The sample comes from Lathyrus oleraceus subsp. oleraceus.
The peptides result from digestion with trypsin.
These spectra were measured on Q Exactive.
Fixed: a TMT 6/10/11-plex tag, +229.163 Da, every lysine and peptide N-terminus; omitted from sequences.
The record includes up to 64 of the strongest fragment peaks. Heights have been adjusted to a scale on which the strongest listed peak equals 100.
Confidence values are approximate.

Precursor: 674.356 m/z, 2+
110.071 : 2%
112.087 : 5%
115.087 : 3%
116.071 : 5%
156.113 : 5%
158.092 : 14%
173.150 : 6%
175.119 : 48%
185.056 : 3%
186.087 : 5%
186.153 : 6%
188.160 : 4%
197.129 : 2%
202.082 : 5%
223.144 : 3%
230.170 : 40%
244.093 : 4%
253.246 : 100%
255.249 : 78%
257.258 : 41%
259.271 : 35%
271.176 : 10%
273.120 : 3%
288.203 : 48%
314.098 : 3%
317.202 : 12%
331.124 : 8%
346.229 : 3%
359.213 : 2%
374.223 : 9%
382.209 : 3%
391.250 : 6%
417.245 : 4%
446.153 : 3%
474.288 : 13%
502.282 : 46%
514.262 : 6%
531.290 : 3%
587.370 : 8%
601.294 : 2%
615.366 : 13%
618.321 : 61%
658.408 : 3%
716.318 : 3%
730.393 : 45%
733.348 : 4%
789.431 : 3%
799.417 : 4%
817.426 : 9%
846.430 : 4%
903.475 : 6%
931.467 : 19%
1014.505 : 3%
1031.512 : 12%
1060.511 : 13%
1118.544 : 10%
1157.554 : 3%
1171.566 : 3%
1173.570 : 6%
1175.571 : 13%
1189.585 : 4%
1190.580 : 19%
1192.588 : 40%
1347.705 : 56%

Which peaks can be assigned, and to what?
y1 +R = 175.119, y2 +L = 288.203, y3 +E = 417.245, y4 +N = 531.290, y5 +S = 618.321, y6 +D = 733.348, y7 +I = 846.430, y9 +GQ = 1031.512, b1 +S = 317.202, b2 +G = 374.223, b3 +Q = 502.282, b4 +I = 615.366, b5 +D = 730.393, b6 +S = 817.426, b7 +N = 931.467, b8 +E = 1060.511, y1-NH3 = 158.092, y2-NH3 = 271.176, y4-NH3 = 514.262, y5-NH3 = 601.294, y6-NH3 = 716.318, b6-H2O = 799.417, a2 = 346.229, a3 = 474.288, a4 = 587.370, a6 = 789.431, a7 = 903.475, precursor = 1347.705, internal-GQ = 186.087, internal-SN = 202.082, internal-NE = 244.093, internal-SNE = 331.124, internal-DSNE = 446.153, immonium R-NH3 = 112.087, whole tag = 230.170

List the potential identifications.
SGQIDSNELR (confidence 99%)

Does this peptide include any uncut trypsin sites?
None.

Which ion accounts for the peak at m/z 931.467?
The peak at m/z 931.467 belongs to b7, i.e. the first 7 residues (SGQIDSN), charge 1+.

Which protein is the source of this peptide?
EF-hand domain-containing protein (KIW84_063504, A0A9D4W9P4, Pisum sativum), residues 222 to 231; the same sequence is also encoded elsewhere (other genes: 2).